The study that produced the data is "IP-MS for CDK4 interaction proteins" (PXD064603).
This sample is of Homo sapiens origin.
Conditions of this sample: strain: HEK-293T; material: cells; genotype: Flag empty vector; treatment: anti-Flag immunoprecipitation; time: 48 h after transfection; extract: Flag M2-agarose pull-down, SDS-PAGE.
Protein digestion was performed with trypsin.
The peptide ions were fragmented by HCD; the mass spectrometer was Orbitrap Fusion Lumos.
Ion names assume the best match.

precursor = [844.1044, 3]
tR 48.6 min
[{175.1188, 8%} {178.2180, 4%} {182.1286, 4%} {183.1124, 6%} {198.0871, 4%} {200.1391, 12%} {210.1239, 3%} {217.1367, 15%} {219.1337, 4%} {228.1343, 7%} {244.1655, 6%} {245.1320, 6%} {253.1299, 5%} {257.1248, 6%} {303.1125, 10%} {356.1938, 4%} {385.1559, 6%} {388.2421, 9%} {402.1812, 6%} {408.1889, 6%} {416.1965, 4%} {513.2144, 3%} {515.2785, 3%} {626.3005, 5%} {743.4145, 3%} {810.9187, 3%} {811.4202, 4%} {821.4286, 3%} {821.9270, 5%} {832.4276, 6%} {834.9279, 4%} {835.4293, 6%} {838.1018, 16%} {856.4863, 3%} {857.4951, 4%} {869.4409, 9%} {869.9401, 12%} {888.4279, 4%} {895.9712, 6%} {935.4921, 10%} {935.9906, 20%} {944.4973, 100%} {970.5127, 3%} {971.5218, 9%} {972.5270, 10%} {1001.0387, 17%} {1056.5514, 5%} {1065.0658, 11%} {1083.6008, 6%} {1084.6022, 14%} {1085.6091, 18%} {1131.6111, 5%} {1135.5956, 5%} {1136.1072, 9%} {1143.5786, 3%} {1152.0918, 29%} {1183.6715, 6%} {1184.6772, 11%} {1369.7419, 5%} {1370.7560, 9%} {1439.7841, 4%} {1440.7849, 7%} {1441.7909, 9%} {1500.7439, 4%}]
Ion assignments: 175.1188 y1, 388.2421 y3, 810.9187 y14^2+, 895.9712 y16^2+, 944.4973 y17^2+, 1001.0387 y18^2+, 1065.0658 y19^2+, 1152.0918 y20^2+, 228.1343 b2, 402.1812 b3, 1135.5956 y10-17, 935.4921 y17-18^2+, 935.9906 y17-17^2+, 1056.5514 y19-17^2+, 1143.5786 y20-17^2+, 210.1239 b2-18, 385.1559 b3-17, 513.2144 b4-17, 626.3005 b5-17, 869.9401 b15-18^2+, 200.1391 a2, 838.1018 precursor-18^3+, 303.1125 int C[+71.0371]Q, 416.1965 int C[+71.0371]QL, 811.4202 y14^2+ isotope
Proposed peptide: QVC[+71.0371]QLPGLFSYAQHIASIDGRR, tentative
Neutral mass: 2529.291 Da